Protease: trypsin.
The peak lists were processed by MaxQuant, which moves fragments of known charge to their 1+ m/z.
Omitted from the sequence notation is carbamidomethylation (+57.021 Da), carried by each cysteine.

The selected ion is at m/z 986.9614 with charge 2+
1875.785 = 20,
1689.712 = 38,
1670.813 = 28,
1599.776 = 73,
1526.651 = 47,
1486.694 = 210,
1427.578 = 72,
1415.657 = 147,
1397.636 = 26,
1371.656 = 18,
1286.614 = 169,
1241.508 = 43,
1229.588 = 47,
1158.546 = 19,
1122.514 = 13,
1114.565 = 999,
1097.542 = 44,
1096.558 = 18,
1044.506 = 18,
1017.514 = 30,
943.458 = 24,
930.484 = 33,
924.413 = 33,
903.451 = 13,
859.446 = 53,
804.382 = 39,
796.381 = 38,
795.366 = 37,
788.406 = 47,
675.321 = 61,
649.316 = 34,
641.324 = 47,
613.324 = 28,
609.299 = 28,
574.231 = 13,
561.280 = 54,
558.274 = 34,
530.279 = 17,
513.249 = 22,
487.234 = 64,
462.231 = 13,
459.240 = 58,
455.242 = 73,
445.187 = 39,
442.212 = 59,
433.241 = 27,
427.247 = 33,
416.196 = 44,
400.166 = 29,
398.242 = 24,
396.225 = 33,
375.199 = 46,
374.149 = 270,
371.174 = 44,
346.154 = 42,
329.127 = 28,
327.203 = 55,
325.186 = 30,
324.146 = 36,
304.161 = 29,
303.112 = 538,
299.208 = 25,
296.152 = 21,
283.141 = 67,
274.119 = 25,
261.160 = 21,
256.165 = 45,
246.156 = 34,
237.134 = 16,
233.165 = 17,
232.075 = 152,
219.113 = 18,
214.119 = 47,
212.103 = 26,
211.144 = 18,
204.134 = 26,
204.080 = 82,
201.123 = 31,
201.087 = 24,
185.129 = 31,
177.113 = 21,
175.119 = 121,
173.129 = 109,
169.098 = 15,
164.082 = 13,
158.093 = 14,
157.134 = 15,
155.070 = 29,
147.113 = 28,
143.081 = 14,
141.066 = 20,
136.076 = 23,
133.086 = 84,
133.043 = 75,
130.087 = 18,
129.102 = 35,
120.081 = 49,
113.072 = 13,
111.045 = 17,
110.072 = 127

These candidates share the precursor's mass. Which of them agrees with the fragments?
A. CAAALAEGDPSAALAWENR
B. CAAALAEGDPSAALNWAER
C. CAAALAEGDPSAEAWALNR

(B)

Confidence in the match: confident, 99%
Peak labels:
mz,ion
1114.565,y10
303.112,b3
374.149,b4
1486.694,y14
1286.614,y12
232.075,b2
1415.657,y13
175.119,y1
204.080,a2
133.043,a1
1599.776,y15
487.234,b5
675.321,y5
459.240,a5
327.203,int(AAAL)
561.280,y4
859.446,y7
788.406,y6
1229.588,y11
214.119,int(AAA)
375.199,y3
256.165,int(AAL)
1097.542,y10-NH3
346.154,a4
558.274,b6
930.484,y8
185.129,int(AL)
1017.514,y9
304.161,y2
1670.813,y16
1397.636,y13-H2O
201.087,int(AE)
1096.558,y10-H2O
530.279,a6
157.134,int(AL-CO)
143.081,int(AA)
158.093,y1-NH3